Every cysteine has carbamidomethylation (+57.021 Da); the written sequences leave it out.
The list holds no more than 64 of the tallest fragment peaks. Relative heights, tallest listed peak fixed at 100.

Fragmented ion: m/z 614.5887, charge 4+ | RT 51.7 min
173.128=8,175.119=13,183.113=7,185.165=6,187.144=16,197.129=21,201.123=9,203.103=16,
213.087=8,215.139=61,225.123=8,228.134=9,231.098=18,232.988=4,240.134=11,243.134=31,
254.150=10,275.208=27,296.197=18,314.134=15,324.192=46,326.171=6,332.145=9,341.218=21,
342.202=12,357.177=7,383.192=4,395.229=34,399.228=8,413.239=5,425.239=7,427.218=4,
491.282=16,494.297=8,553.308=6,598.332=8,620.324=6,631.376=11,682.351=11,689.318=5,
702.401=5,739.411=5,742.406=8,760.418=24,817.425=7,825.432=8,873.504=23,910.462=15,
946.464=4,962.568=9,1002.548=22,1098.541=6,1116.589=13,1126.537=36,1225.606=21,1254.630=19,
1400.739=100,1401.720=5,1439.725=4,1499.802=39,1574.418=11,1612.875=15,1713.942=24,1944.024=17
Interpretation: ELVAVTETIVPGRLEEVESEKK (confidence 99%)
PTMs: none
Monoisotopic mass: 2454.3217 Da
Error: +1.6 ppm
Intensity explained: 59%
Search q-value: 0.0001
Protein's organism: Schistosoma mansoni
Neutral mass: 2454.326 Da
Peaks accounted for: y2 +KK (275.208), y4 +SE (491.282), y5 +E (620.324), y12 (1400.739), y13 +V (1499.802), y15 +TI (1713.942), y17 +TE (1944.024), b2 +EL (243.134), b3 +V (342.202), b4 +A (413.239), b2-H2O (225.123), b3-H2O (324.192), b4-H2O (395.229), b5-H2O (494.297), b8-H2O (825.432), a2 (215.139), int(VT-CO) (173.128), int(VT-H2O) (183.113), int(VP) (197.129), int(VT) (201.123), int(TE-CO) (203.103), int(TE-H2O) (213.087), int(TE) (231.098), int(VPG) (254.150), int(TET-H2O) (314.134), int(TET) (332.145), int(PGRLE) (553.308), int(PGRLEE) (682.351)

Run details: The sample was taken from Schistosoma mansoni. Adult worms perfused from mice at 45 days, fixed in RNAlater, microdissected; sonicated, RapiGest denaturation, reduction/alkylation, trypsin digestion; nano-LC-MS/MS DDA on Q Exactive HF, Orbitrap Fusion (CID/HCD) or Q Exactive (geLC). Experimental condition: material: esophageal fragment; time: adult, 45 days after mouse infection. The digest was prepared with trypsin.